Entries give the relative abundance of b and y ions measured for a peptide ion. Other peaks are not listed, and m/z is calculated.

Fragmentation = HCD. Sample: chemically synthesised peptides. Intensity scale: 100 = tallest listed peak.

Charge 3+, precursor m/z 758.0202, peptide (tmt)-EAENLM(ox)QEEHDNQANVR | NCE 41
175.119   21 "y1"
274.187   6 "y2"
359.213   18 "b1"
388.230   6 "y3"
430.250   18 "b2"
459.267   11 "y4"
477.231   12 "y8(2+)"
559.292   40 "b3"
587.326   9 "y5"
673.335   100 "b4"
701.369   46 "y6"
786.419   39 "b5"
800.363   2 "y13(2+)"
816.396   37 "y7"
933.455   5 "b6"
953.455   24 "y8"
1061.513   1 "b7"
1082.497   13 "y9"
1211.540   8 "y10"
1339.599   4 "y11"

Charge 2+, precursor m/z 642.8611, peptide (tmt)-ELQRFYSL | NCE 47
132.102   16 "y1"
219.134   20 "y2"
359.213   100 "b1"
378.732   21 "b4(2+)"
452.266   3 "b5(2+)"
472.297   76 "b2"
533.798   1 "b6(2+)"
577.314   2 "b7(2+)"
600.355   41 "b3"
685.367   4 "y5"
813.425   10 "y6"
926.509   8 "y7"

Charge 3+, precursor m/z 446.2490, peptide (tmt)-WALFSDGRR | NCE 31
175.119   16 "y1"
194.624   100 "y3(2+)"
252.138   3 "y4(2+)"
295.654   6 "y5(2+)"
369.188   6 "y6(2+)"
388.242   6 "y3"
416.250   8 "b1"
425.730   2 "y7(2+)"
461.249   6 "y8(2+)"
487.287   37 "b2"
503.268   2 "y4"
581.814   7 "b8(2+)"
590.300   21 "y5"
600.371   38 "b3"
737.369   1 "y6"
747.439   8 "b4"
834.471   2 "b5"
949.498   27 "b6"